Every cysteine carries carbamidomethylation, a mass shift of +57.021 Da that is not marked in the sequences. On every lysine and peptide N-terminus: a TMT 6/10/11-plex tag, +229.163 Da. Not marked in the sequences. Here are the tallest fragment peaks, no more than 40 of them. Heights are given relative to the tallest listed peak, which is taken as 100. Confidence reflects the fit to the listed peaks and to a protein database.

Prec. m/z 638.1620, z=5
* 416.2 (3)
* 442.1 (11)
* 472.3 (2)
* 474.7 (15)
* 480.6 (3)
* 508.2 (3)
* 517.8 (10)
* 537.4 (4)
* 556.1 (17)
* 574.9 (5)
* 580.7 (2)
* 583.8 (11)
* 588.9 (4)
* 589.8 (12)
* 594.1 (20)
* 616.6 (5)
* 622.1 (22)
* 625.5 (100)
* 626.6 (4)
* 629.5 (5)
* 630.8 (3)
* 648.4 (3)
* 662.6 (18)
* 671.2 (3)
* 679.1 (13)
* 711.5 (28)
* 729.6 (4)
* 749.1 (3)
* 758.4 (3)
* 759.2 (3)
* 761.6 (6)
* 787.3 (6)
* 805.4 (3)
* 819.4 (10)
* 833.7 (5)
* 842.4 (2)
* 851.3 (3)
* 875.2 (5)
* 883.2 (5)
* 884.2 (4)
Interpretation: EKDELLHVQDTPM(ox)YAPISLKR [0.99]
Modified residues: oxidation on M13
Theoretical neutral mass: 3185.7727 Da
Precursor mass error: +0.3 ppm
Share of listed intensity explained: 33%
Bond coverage: 4 of 20
Order taken from the database: E1-L6, H7-V8, Q9-D10, P12-R21
Labelled peaks: {"y10³⁺": 474.7, "y11²⁺": 761.6, "y13²⁺": 883.2, "b6²⁺": 594.1, "b10²⁺": 833.7, "b10³⁺": 556.1, "b11³⁺": 589.8, "y14³⁺ or b12³⁺": 622.1, "b7²⁺ or y9²⁺": 662.6, "y12²⁺ or b17³⁺": 819.4}

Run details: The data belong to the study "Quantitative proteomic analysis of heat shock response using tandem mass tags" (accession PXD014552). Organism(s): Saccharomyces cerevisiae. Low-resolution MS/MS; allow 0.5 m/z on fragment masses.